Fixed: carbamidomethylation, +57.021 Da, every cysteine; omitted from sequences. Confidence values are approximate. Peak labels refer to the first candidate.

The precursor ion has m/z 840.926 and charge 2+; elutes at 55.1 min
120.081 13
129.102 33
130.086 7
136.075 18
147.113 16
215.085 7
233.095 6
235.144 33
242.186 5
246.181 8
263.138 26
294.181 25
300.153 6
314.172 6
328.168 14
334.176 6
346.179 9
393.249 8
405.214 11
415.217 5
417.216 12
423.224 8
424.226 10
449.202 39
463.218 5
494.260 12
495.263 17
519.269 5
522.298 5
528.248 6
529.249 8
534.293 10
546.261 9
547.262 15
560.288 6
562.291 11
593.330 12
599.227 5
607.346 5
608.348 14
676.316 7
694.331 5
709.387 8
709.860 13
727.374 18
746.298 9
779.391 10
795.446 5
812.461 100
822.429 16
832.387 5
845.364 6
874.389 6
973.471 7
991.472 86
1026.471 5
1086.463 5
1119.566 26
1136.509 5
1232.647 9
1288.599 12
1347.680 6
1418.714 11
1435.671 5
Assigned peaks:
- immonium F, 120.081
- y1-18, 129.102
- y1-17, 130.086
- immonium Y, 136.075
- y1, 147.113
- a2, 235.144
- internal-IK, 242.186
- y2, 246.181
- b2, 263.138
- internal-ADI, 300.153
- b3, 334.176
- y3, 393.249
- b4, 449.202
- a5, 534.293
- y10^2, 560.288
- b5, 562.291
- y5, 593.330
- internal-PDADAE, 599.227
- y13^2, 709.860
- y7, 779.391
- y9-18, 973.471
- y9, 991.472
- y10, 1119.566
- y11, 1232.647
- b12, 1288.599
- y12, 1347.680
- y13, 1418.714
- b13, 1435.671
Best hit: YVADIKPDADAEFVK
Confidence in the match: firm
Formula: C77H117N17O25 | Calculated mass: 1679.8407 Da | Bonds covered: 10 of 14 | Source protein: D-isomer specific 2-hydroxyacid dehydrogenase, catalytic domain protein (PBR_1994, D8DWG1) | Taxon: Segatella baroniae | Observed mass: 1679.837 Da | Order not fixed by the main ion series: Y1-V2, P7-D8, A9-D10, A11-E12

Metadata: The sample material stems from Segatella baroniae B14. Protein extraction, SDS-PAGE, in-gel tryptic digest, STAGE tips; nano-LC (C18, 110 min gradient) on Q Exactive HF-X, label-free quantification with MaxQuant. Proteins were subjected to digestion with trypsin. Fragmentation was done with HCD.